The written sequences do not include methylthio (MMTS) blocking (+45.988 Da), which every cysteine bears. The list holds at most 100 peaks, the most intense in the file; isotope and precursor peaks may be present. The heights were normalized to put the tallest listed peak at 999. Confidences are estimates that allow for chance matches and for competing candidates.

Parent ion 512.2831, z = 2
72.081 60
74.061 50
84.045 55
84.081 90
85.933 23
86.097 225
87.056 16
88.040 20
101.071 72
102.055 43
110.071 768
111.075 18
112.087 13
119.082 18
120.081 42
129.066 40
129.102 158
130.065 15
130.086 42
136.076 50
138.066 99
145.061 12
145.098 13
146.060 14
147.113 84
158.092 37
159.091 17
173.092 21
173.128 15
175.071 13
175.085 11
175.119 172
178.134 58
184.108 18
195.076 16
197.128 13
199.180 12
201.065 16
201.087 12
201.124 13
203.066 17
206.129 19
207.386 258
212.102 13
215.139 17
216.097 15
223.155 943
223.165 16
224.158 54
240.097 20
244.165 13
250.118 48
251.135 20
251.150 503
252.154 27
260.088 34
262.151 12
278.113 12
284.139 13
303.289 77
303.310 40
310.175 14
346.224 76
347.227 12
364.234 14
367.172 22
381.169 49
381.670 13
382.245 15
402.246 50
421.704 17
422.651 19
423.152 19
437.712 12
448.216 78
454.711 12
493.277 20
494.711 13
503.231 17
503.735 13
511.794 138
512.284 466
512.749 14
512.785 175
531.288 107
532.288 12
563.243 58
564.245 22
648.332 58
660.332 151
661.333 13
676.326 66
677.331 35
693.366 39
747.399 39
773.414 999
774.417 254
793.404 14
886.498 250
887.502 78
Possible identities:
#1 HILEENLR, 0.99
PTMs: none | Monoisotopic mass: 1022.5509 Da | Intensity explained: 68% | Protein: Sperm-associated antigen 5 (Spag5, Q7TME2) | Protein positions: 1117-1124 | Measured neutral mass: 1022.552 Da | Order not shown by the fragments: N6-L7
Annotation:
84.05,imm E-H2O
86.10,imm L/I
87.06,imm N
102.06,imm E
110.07,imm H
111.08,imm H M+1
112.09,imm R-NH3
158.09,y1-NH3
175.12,y1
223.16,a2
224.16,a2 M+1
251.15,b2
252.15,b2 M+1
346.22,b3-H2O
347.23,b3-H2O M+1
364.23,b3
402.25,y3
493.28,b4
512.28,parent++
512.79,parent++ M+1
531.29,y4
532.29,y4 M+1
660.33,y5
661.33,y5 M+1
773.41,y6
774.42,y6 M+1
886.50,y7
887.50,y7 M+1

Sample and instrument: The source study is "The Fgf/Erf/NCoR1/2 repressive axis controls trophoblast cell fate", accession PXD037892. The sample originates from Mus musculus. Recorded for this sample: strain: TSGFP trophoblast stem cell line; material: trophoblast stem cells; genotype: Tbl1x-3xFlag overexpression; treatment: PD0325901; dose: 3 µM; extract: anti-FLAG co-immunoprecipitation of nuclear extract, on-bead digest; method: Q Exactive HF. The protease here was trypsin. Fragmentation | HCD.